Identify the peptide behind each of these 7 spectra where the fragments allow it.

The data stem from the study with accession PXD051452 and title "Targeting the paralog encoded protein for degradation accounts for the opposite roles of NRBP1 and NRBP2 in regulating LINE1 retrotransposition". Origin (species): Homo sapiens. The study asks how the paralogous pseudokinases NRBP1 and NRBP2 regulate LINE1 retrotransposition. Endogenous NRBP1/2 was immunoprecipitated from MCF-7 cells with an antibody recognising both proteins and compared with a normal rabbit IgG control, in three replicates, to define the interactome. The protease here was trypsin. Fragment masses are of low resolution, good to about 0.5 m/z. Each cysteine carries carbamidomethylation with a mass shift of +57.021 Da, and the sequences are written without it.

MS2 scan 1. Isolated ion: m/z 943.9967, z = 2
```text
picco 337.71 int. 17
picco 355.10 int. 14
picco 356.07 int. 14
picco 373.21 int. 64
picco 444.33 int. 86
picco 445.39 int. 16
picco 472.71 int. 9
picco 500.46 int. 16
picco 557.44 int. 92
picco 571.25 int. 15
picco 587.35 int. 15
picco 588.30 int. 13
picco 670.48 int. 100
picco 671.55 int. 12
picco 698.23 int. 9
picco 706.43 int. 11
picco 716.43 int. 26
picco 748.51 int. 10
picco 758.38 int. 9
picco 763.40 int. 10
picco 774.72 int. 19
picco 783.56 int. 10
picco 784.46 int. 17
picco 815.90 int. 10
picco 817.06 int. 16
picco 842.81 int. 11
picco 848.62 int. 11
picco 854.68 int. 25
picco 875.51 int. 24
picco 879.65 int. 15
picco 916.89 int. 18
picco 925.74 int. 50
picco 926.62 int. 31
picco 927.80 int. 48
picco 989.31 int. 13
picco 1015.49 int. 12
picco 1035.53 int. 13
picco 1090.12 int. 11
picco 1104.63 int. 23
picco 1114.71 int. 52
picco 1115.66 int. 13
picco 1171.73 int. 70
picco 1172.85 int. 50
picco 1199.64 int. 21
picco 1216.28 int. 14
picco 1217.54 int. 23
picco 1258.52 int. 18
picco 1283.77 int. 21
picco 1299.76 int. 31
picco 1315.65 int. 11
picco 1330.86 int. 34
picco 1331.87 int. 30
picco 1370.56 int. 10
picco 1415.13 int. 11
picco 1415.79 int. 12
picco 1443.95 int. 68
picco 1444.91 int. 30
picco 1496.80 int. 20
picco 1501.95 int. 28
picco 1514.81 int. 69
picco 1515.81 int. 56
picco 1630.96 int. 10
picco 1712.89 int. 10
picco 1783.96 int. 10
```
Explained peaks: y3 373.21, y4 444.33, y5 557.44, y6 670.48, y7 783.56, y8 854.68, y10 1114.71, y11 1171.73, y12 1299.76, y14 1501.95, y15 1630.96, y15++ 815.90, b6 716.43, b10 1104.63, b11 1217.54, b12 1330.86, b13 1443.95, b14 1514.81, b16 1712.89, b6-H2O 698.23, b9-H2O 1015.49, b11-H2O 1199.64, b14-H2O 1496.80, a13 1415.79, y6 13C 671.55, y10 13C 1115.66, y11 13C 1172.85, b12 13C 1331.87, b13 13C 1444.91, b14 13C 1515.81
Proposed sequence: IE[Methyl]ESDQGPYAIILAPTR
ID confidence: leaning
Lower-ranked matches: IEE[Methyl]SDQGPYAIILAPTR - doubtful
The peaks do not settle the modification site.
Protein match: Probable ATP-dependent RNA helicase DDX23 (DDX23, Q9BUQ8); Location: 462-478

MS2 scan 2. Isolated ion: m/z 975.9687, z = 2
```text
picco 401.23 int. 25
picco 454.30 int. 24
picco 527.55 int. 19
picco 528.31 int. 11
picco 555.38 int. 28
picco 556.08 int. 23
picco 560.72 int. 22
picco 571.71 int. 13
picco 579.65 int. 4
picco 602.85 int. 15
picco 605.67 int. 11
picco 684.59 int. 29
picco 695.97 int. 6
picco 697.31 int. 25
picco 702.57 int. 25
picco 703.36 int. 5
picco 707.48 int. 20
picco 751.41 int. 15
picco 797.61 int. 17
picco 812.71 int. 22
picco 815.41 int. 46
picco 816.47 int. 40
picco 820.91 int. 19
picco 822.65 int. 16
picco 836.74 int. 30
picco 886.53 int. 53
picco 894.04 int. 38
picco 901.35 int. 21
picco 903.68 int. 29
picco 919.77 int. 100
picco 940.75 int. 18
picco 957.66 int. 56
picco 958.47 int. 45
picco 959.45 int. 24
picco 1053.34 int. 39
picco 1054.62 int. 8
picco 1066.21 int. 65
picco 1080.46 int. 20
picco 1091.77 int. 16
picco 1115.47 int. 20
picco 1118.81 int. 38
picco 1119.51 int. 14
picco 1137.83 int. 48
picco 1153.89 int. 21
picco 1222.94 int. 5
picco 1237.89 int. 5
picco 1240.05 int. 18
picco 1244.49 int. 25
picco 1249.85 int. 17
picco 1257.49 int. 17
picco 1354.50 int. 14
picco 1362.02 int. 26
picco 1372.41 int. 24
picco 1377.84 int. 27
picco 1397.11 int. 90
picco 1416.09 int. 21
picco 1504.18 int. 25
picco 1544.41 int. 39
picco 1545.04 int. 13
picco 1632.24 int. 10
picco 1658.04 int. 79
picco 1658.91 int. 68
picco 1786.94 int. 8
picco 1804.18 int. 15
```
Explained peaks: y5 579.65, y6 707.48, y7 836.74, y11 1249.85, y12 1397.11, b4 555.38, b5 702.57, b6 815.41, b7 886.53, b9 1115.47, b10 1244.49, b13 1545.04, b14 1658.04, b5-H2O 684.59, b6-H2O 797.61, b15-H2O 1786.94, b14 13C 1658.91
Proposed sequence: [Acetyl]-SMFFFLAQTEQGDIFK
ID confidence: fairly confident
Lower-ranked matches: none
Chemical formula: C92H131N19O26S; Precursor mass error: -0.3 ppm; Explained intensity: 33%; Backbone bonds with an ion: 9 of 15; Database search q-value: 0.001; Protein match: Splicing factor 3B subunit 3 (SF3B3, Q15393); Location: 297-312

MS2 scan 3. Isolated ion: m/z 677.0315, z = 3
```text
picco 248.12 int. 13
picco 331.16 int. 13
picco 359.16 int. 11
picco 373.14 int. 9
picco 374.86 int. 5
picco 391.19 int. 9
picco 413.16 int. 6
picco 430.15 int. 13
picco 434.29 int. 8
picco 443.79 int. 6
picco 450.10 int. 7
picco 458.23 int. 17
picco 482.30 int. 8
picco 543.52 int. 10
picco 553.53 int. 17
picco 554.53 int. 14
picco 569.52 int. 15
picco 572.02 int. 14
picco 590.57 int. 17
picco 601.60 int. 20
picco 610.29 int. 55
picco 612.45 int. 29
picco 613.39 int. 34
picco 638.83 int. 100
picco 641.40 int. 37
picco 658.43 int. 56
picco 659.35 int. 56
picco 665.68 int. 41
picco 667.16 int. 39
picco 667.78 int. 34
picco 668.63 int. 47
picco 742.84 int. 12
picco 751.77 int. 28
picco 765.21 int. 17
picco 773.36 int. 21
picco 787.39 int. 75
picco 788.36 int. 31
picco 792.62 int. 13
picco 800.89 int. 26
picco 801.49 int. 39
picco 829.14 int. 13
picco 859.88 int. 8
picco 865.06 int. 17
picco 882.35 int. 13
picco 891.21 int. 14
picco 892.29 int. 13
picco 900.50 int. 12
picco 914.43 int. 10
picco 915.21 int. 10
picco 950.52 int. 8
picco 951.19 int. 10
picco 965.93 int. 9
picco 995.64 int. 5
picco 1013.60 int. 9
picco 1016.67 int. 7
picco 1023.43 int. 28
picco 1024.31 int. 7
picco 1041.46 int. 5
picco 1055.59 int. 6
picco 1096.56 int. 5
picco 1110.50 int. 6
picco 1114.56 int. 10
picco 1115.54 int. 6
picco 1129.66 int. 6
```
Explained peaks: y2 248.12, y3 391.19, y7 787.39, y9 1016.67, y10 1129.66, y14++ 751.77, y15++ 800.89, y16++ 865.06, y18+++ 638.83, b9 900.50, b10 1013.60, b11 1114.56, b10-H2O 995.64, b11-H2O 1096.56, a8 773.36, y3-H2O or b7++ 373.14, y8++ or y13+++ 458.23, b9-H2O or b17-H2O++ 882.35, y7 13C 788.36, b11 13C 1115.54
Proposed sequence: DGQKVESGVLTKPVEAE[Methyl]TK
ID confidence: tentative
Lower-ranked matches: DGQKVESGVLTKPVE[Methyl]AETK - tentative
The peaks do not settle the modification site.

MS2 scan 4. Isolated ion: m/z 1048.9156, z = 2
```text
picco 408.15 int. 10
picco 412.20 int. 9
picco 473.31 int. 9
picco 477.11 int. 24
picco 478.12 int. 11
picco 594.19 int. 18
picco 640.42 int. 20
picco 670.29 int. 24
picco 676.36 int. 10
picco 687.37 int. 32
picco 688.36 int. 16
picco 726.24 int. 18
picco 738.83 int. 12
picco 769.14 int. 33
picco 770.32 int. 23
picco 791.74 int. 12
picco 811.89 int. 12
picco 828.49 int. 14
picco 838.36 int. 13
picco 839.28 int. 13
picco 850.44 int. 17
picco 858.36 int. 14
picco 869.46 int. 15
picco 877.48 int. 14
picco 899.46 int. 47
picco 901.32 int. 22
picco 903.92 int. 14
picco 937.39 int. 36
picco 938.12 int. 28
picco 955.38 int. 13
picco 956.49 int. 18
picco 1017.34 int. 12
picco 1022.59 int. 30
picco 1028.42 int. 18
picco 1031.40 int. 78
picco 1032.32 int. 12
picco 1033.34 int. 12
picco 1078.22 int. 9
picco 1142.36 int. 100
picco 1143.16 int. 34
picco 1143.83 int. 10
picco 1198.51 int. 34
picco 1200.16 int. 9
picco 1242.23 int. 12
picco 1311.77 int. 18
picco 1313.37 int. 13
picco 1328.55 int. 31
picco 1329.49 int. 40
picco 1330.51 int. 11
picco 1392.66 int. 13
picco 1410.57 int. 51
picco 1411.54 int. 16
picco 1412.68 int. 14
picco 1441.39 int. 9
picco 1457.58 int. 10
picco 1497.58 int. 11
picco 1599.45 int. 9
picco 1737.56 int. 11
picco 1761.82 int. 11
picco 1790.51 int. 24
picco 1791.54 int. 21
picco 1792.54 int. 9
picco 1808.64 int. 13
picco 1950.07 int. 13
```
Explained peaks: y7 899.46, y8 1028.42, y9 1142.36, y11 1328.55, y12 1457.58, y15++ 903.92, b4 477.11, b5 640.42, b6 769.14, b8 955.38, b10 1198.51, b15 1790.51, b7-H2O 838.36, b8-H2O 937.39, a7 828.49, b4 13C 478.12, y9 13C 1143.16, b15 13C 1791.54
Proposed sequence: [Delta:H(2)C(2)]-TYADYESVNECM[Oxidation]EGVCK
ID confidence: fairly confident
Lower-ranked matches: none
Precursor mass error: -0.3 ppm; Explained intensity: 39%; Backbone bonds with an ion: 8 of 16; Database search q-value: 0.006; Protein match: Enhancer of rudimentary homolog (ERH, P84090); Location: 18-34

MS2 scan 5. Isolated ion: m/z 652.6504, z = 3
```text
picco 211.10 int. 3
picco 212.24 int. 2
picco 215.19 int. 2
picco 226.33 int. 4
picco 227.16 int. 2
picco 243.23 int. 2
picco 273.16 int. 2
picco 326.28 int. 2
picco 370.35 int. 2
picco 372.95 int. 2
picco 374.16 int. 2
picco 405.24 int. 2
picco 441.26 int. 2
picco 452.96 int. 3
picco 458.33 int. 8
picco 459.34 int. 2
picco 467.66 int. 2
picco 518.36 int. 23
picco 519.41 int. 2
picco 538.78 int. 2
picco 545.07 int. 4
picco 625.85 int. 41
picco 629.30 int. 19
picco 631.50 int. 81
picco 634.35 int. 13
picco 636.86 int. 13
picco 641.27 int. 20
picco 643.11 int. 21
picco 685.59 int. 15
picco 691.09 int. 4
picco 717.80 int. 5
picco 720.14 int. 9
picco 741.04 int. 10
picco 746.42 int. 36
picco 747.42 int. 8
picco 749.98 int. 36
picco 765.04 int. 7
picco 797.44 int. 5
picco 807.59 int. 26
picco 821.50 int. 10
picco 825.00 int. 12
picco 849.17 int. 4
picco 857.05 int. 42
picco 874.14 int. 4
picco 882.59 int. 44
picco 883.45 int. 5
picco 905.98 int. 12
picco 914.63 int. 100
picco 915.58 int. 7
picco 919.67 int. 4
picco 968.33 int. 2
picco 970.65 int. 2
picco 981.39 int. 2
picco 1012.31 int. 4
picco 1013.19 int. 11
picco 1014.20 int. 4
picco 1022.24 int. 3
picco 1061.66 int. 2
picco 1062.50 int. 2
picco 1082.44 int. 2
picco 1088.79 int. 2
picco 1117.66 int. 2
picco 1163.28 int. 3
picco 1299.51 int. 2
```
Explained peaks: y4 518.36, y6 746.42, y11++ 685.59, y12++ 749.98, y13++ 807.59, y13+++ 538.78, y14++ 857.05, y15++ 914.63, b4 458.33, b7 821.50, b8 968.33, b9 1082.44, b12++ 720.14, y5-H2O 629.30, y12-H2O++ 741.04, b2-H2O 226.33, b4-NH3 441.26, b15-H2O++ 882.59, b6-NH3 or y10-H2O++ 641.27, b4 13C 459.34, y4 13C 519.41, y6 13C 747.42
Proposed sequence: KDVDEAYM[Oxidation]NKVELE[Methyl]SR
ID confidence: fairly confident
Lower-ranked matches: none
Chemical formula: C82H134N22O31S; Precursor mass error: -0.6 ppm; Explained intensity: 58%; Backbone bonds with an ion: 10 of 15; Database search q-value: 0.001; Protein match: Keratin, type II cytoskeletal 8 (KRT8, P05787); Location: 198-213

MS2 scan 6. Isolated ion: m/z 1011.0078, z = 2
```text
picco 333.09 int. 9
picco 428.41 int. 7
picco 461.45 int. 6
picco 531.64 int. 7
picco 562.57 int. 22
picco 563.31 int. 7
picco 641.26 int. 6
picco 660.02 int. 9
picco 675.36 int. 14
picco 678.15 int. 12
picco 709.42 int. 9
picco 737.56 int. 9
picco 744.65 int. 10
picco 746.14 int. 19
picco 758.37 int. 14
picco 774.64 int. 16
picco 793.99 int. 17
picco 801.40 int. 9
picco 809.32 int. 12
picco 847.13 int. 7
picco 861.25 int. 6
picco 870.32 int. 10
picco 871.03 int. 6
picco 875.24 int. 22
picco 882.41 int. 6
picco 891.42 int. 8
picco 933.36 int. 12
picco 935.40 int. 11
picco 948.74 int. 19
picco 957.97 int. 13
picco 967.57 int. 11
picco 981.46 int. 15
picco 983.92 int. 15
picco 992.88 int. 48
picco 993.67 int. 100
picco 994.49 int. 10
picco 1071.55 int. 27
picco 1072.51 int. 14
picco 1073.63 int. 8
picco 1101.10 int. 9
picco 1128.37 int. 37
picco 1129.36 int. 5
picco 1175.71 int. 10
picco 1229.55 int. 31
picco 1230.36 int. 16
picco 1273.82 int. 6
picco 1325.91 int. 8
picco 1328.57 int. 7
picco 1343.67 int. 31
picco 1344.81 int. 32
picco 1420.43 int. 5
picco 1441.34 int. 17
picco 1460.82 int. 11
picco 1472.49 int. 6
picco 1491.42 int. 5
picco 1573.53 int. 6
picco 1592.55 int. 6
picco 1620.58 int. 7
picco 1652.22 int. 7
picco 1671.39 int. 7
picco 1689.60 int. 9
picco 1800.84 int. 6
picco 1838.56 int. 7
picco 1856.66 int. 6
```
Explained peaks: y3 333.09, y6 675.36, y7 774.64, y8 861.25, y10 1071.55, y11 1128.37, y12 1229.55, y13 1343.67, y14++ 746.14, b5 678.15, y15-H2O++ 801.40, b5-H2O 660.02, b7-H2O 875.24, b8-NH3 933.36, b12-H2O 1328.57, b17-H2O 1856.66, y10 13C 1072.51, y11 13C 1129.36, y12 13C 1230.36, y13 13C 1344.81
Proposed sequence: EEE[Methyl]EFNTGPLSVLTQSVK
ID confidence: doubtful
Lower-ranked matches: EEEE[Methyl]FNTGPLSVLTQSVK - doubtful; E[Methyl]EEEFNTGPLSVLTQSVK - doubtful; EE[Methyl]EEFNTGPLSVLTQSVK - doubtful
The peaks do not settle the modification site.
Protein match: Small nuclear ribonucleoprotein Sm D2 (SNRPD2, P62316); Location: 20-37

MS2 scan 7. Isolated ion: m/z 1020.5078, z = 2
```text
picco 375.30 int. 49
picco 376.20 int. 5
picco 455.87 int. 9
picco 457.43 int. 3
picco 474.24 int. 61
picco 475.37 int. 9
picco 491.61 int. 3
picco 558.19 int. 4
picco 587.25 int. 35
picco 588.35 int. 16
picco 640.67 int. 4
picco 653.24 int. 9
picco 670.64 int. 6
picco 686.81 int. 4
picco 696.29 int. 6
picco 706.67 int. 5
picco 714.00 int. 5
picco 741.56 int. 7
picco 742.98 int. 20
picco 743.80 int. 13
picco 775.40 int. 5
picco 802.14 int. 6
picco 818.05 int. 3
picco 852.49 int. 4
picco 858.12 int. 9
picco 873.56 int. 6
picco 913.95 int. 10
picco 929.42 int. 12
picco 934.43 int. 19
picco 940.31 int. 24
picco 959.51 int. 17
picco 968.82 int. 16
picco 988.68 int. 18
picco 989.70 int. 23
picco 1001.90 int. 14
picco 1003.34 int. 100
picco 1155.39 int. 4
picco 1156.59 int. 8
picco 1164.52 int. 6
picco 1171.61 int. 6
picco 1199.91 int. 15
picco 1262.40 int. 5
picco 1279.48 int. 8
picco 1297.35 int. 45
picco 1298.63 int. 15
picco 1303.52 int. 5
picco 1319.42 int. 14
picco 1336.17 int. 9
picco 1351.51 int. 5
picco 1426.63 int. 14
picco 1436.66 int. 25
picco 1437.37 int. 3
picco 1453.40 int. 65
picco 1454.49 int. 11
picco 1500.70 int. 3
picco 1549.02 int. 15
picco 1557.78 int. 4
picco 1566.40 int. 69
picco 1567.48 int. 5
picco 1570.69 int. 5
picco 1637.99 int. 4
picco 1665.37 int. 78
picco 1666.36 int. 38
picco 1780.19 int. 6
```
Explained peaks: y3 375.30, y4 474.24, y5 587.25, y7 742.98, y12 1319.42, y13++ 741.56, b5 558.19, b11 1297.35, b13 1453.40, b14 1566.40, b15 1665.37, y11-NH3 1155.39, b11-H2O 1279.48, y3 13C 376.20, y4 13C 475.37, y5 13C 588.35, b13 13C 1454.49, b14 13C 1567.48, b15 13C 1666.36
Proposed sequence: [Delta:H(2)C(2)]-DGVFLYFEDNAGVIVNNK
ID confidence: doubtful
Lower-ranked matches: none